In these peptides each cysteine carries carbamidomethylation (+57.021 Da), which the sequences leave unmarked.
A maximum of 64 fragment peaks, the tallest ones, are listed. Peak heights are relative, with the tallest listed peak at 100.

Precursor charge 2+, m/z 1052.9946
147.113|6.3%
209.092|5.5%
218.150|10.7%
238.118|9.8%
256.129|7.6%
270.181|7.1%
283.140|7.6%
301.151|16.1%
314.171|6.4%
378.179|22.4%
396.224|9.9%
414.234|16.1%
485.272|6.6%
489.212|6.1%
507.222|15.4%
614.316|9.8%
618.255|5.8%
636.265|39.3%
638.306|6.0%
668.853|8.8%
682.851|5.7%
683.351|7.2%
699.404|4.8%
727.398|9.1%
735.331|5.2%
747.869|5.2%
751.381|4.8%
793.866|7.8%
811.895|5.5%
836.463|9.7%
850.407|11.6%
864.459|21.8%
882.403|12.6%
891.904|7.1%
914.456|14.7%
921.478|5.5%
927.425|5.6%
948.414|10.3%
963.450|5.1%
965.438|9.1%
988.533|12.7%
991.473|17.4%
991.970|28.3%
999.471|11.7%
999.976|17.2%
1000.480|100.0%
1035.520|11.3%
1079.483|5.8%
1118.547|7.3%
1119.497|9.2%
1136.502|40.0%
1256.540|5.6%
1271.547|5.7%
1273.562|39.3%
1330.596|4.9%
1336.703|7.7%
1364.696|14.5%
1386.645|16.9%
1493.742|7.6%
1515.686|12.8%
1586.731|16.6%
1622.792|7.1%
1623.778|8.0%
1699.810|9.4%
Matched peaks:
y1: 147.113
y2: 218.150
y3: 378.179
y4-H2O: 489.212
y4: 507.222
y5-H2O: 618.255
y5: 636.265
y6: 735.331
y7: 882.403
Sequence: DK(+114.03)LAELHGNMFVEECAK
P(correct): 85%
Other contenders: none
Modified residues: glutarylation on K2
Chemical formula: C90H141N23O31S2
Calculated monoisotopic mass: 2103.9605 Da
Precursor error: +6.7 ppm
Intensity explained: 15%
Bonds covered: 7 of 16
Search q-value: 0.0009
Species: Homo sapiens
Measured neutral mass: 2103.975 Da

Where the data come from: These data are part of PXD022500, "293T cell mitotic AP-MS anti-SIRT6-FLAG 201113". The sample material stems from Homo sapiens. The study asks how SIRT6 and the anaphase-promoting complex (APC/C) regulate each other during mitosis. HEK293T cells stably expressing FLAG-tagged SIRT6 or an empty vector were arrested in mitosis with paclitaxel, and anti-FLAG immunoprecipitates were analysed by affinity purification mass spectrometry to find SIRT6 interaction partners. Sample conditions: strain: HEK293T; material: cells; treatment: paclitaxel (mitotic arrest); time: mitosis; medium: DMEM with 10% fetal bovine serum; extract: anti-FLAG immunoprecipitation, in-gel digest. The digest was prepared with trypsin. Note that the data were acquired on Q Exactive HF with HCD fragmentation.